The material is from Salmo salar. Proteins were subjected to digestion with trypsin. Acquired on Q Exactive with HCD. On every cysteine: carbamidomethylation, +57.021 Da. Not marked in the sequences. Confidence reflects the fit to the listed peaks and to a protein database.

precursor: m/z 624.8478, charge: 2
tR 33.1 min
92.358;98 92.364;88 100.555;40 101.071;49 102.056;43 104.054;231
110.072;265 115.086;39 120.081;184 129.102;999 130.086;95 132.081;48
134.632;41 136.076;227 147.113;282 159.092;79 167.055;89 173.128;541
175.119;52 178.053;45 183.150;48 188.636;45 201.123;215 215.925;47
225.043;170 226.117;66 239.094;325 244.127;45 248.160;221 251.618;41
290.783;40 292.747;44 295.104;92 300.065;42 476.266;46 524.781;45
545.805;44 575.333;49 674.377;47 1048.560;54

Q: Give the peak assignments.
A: 147.113 (y1 +K), 248.160 (y2 +T), 476.266 (y4 +EV), 575.333 (y5 +V), 1048.560 (y9), 524.781 (y9++), 201.123 (b2 +SL), 129.102 (y1-H2O), 130.086 (y1-NH3), 173.128 (a2), 104.054 (imm. M)

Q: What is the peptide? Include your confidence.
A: SLMDKVVEVTK
P(correct): 99%

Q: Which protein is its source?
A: Phosphoglycerate kinase (pgk1, B5DFX8), residues 354 to 364.